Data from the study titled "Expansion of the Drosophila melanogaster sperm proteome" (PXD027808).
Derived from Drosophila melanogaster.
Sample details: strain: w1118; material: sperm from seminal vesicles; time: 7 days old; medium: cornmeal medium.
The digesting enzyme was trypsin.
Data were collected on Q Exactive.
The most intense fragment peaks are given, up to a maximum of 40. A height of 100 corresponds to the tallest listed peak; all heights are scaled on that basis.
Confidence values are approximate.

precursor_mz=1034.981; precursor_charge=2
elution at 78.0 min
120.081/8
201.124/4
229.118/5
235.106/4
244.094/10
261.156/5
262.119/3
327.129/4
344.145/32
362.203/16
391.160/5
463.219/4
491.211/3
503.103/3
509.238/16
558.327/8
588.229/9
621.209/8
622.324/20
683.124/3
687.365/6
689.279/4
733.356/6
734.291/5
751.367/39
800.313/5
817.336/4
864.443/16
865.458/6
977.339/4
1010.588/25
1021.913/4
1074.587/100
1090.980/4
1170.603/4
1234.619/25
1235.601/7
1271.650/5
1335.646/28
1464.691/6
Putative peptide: IDDFNETC[+57.0215]PLLELM[+15.9949]TNK (very high)
Mods: carbamidomethylation on C8 and oxidation on M14
Calculated mass: 2067.9493 Da
Share of listed intensity explained: 86%
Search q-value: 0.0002
Precursor neutral mass: 2067.947 Da
Order not shown by the fragments: I1-D2, P9-L10, N16-K17
Fragment matches: y2 +NK = 261.156 | y3 +T = 362.203 | y4 +M[+15.9949] = 509.238 | y5 +L = 622.324 | y6 +E = 751.367 | y7 +L = 864.443 | y9 +PL = 1074.587 | y10 +C[+57.0215] = 1234.619 | y11 +T = 1335.646 | y12 +E = 1464.691 | b2 +ID = 229.118 | b3 +D = 344.145 | b4 +F = 491.211 | b6 +NE = 734.291 | y5-CH4SO = 558.327 | y6-CH4SO = 687.365 | y6-H2O = 733.356 | y9-CH4SO = 1010.588 | b5-NH3 = 588.229 | b7-H2O = 817.336 | a2 = 201.124 | a4 = 463.219 | int NE = 244.094 | int FN = 262.119 | int FNE = 391.160 | immonium F = 120.081